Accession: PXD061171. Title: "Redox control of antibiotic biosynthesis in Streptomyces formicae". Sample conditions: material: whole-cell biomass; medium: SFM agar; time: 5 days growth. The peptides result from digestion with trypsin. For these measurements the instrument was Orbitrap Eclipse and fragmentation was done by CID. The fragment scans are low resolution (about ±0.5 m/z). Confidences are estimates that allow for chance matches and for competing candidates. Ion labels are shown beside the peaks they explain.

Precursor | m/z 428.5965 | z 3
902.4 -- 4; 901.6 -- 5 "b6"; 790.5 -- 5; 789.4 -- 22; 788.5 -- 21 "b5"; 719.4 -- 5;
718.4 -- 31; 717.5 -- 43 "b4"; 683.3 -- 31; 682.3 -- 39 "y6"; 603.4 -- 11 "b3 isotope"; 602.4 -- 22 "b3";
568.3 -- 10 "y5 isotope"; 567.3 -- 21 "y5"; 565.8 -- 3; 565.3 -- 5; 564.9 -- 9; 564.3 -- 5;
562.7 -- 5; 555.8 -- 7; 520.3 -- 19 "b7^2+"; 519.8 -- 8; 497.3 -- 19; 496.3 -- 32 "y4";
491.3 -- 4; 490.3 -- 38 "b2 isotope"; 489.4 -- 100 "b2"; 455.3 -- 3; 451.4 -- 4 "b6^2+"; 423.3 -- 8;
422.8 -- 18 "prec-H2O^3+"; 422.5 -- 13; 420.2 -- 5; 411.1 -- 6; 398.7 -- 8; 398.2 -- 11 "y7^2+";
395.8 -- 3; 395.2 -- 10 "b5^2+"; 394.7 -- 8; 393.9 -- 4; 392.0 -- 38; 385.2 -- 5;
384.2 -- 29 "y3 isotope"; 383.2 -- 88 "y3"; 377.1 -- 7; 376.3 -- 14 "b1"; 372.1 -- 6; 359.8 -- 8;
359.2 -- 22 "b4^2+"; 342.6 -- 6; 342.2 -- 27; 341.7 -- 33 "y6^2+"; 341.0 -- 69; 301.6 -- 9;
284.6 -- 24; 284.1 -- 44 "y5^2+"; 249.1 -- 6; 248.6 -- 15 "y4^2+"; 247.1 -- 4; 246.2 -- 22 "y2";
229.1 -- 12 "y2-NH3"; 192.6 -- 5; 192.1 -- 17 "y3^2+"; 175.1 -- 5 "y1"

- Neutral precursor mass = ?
  First m/z − 1.00728, then × 3: 1282.768 Da.

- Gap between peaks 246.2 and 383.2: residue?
  Observed difference: 137.0. Matching residue: histidine (H). Residue mass: 137.1.

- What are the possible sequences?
  (tmtpro)-ALLDALHAR
Match confidence: secure

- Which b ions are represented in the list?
  b1, b2, b3, b4, b5, b6 and b7.